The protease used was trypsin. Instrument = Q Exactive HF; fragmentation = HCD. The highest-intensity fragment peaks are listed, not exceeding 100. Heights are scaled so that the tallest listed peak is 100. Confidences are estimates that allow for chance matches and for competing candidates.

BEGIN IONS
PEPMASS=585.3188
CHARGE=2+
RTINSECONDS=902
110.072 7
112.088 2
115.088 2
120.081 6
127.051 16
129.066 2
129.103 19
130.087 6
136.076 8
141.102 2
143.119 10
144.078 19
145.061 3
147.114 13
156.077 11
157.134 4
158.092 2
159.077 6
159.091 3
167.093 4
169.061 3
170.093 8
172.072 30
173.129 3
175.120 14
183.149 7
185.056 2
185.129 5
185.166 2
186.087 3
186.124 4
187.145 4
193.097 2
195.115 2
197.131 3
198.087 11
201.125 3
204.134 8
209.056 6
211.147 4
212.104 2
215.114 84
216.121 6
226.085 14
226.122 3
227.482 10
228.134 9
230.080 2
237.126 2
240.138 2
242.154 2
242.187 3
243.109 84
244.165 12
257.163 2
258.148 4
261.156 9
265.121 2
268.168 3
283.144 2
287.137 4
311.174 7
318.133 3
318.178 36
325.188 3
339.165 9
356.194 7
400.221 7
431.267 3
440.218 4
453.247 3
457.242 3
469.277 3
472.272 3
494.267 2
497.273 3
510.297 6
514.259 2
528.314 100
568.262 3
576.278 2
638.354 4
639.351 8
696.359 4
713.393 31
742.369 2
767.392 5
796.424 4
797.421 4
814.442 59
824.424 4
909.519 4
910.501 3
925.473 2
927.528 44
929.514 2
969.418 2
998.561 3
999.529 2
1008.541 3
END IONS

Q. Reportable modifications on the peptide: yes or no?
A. Yes. On the peptide: carbamidomethylation on the N-terminus.

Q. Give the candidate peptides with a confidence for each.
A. [+57.0215]-NALTGQPIGGGK
Match probability: 85%
Runners-up: none in contention

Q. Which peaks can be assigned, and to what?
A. 129.103 -> y1-H2O, 130.087 -> y1-NH3, 144.078 -> a1, 147.114 -> y1, 157.134 -> int AL-CO, 158.092 -> int GQ-CO, 159.077 -> int TG, 172.072 -> b1, 185.129 -> int AL, 186.087 -> int GQ, 186.124 -> y2-H2O, 204.134 -> y2, 215.114 -> a2, 226.085 -> b2-NH3, 228.134 -> int IGG, 243.109 -> b2, 261.156 -> y3, 268.168 -> int PIG, 287.137 -> int TGQ, 318.178 -> y4, 325.188 -> int PIGG, 339.165 -> b3-NH3, 356.194 -> b3, 400.221 -> int LTGQ, 431.267 -> y5, 440.218 -> b4-NH3, 457.242 -> b4, 514.259 -> b5, 528.314 -> y6, 639.351 -> y7-NH3, 713.393 -> y8, 797.421 -> y9-NH3, 814.442 -> y9, 909.519 -> y10-H2O, 910.501 -> y10-NH3, 927.528 -> y10, 998.561 -> y11

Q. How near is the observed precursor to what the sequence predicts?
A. The error is +2.6 ppm relative to the theoretical m/z of 585.3173.

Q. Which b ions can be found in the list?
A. b1, b2, b3, b4 and b5.

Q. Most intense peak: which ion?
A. The ion observed at m/z 528.314 is y6. It represents the last 6 residues (PIGGGK), charge 1+.

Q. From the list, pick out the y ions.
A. y1, y2, y3, y4, y5, y6, y8, y9, y10 and y11.